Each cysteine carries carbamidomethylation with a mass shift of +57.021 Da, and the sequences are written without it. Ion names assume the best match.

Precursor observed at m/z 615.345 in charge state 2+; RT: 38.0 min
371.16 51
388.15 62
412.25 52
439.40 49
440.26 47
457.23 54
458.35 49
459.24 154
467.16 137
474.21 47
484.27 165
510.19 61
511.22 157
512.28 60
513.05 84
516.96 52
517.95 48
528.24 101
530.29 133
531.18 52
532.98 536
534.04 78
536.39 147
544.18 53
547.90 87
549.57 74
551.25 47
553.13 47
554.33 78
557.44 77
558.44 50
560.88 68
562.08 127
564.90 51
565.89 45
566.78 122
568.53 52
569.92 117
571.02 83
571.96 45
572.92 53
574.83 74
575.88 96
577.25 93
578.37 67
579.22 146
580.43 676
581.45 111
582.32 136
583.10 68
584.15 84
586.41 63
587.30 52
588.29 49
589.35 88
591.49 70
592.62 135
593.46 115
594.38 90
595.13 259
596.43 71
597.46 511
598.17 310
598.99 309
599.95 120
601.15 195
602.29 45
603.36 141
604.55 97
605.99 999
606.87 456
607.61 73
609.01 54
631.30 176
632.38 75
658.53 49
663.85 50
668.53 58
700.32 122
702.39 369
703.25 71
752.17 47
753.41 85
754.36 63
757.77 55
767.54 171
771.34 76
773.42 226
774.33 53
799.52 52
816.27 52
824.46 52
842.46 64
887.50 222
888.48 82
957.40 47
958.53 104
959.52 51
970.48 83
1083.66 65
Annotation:
| m/z | ion |
|---|---|
| 388.15 | y3 +QLK |
| 459.24 | y4 +A |
| 530.29 | y5 +A |
| 631.30 | y6 +T |
| 702.39 | y7 +A |
| 773.42 | y8 +A |
| 887.50 | y9 +N |
| 958.53 | y10 +A |
| 536.39 | y11++ +L |
| 457.23 | b5 |
| 528.24 | b6 +A |
| 700.32 | b8 +AT |
| 771.34 | b9 +A |
| 842.46 | b10 +A |
| 970.48 | b11 +Q |
| 1083.66 | b12 +L |
| 371.16 | y3-NH3 |
| 510.19 | b6-H2O |
| 511.22 | b6-NH3 |
| 582.32 | b7-NH3 |
| 753.41 | b9-H2O |
| 824.46 | b10-H2O |
| 605.99 | precursor-H2O++ |
| 531.18 | y5 13C |
| 632.38 | y6 13C |
| 703.25 | y7 13C |
| 774.33 | y8 13C |
| 888.48 | y9 13C |
| 959.52 | y10 13C |
Proposed peptides:
1) ASLANAATAAQLK, probability 99%
Modified residues: none | Elemental formula: C52H92N16O18 | Calculated monoisotopic mass: 1228.6776 Da | Matched intensity: 34% | Bond coverage: 11 of 12 | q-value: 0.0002 | Order not shown by the fragments: A1-S2

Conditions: The sample was digested using trypsin. The spectra were recorded with CID fragmentation. Fragment masses are of low resolution, good to about 0.5 m/z.